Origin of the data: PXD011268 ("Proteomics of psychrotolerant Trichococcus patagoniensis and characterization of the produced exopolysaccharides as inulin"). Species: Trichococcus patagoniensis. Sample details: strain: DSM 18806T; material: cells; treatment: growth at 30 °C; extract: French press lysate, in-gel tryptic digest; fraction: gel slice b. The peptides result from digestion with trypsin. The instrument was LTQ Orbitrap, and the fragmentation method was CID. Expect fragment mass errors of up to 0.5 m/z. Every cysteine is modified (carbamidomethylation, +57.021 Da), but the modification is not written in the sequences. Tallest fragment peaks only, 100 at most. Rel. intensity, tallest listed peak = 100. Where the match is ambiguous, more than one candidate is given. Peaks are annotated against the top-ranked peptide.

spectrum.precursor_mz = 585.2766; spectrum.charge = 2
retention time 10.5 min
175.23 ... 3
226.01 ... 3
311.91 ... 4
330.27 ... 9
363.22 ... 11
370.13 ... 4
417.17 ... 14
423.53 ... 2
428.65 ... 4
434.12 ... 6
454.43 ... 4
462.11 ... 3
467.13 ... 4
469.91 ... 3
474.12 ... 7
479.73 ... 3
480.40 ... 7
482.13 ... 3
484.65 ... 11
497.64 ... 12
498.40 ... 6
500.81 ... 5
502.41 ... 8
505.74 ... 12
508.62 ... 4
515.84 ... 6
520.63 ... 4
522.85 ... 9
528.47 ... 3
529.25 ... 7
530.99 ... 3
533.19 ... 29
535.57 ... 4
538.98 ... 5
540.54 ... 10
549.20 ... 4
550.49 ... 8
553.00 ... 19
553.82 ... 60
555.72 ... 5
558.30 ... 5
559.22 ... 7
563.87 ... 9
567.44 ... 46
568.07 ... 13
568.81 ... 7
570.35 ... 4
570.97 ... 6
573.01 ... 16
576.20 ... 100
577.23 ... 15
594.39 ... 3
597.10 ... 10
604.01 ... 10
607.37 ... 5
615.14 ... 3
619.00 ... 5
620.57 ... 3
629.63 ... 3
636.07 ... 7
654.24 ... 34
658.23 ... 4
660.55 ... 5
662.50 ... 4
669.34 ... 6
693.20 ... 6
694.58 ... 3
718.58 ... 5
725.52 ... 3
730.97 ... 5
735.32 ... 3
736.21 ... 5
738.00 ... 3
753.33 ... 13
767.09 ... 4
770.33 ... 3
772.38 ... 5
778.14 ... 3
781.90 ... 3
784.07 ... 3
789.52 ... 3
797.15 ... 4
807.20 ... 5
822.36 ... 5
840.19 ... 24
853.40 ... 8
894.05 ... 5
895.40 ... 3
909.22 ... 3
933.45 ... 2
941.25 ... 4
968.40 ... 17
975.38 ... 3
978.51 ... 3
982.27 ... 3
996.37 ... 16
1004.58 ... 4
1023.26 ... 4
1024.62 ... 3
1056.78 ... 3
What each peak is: 363.22 -> y3 | 434.12 -> y4 | 597.10 -> y5 | 654.24 -> y6 | 753.33 -> y7 | 840.19 -> y8 | 968.40 -> y9 | 484.65 -> y9 2+ | 330.27 -> b3 | 417.17 -> b4 | 573.01 -> b6 | 807.20 -> b8 | 1023.26 -> b10 | 735.32 -> y7-H2O | 822.36 -> y8-H2O | 576.20 -> p-H2O 2+
Candidate: NSQSVGYASEK (prob. 0.99)
Chemical formula: C48H76N14O20
Precursor error: +2.2 ppm
Bonds covered: 8 of 10
Order not fixed by the main ion series: N1-S2, S9-E10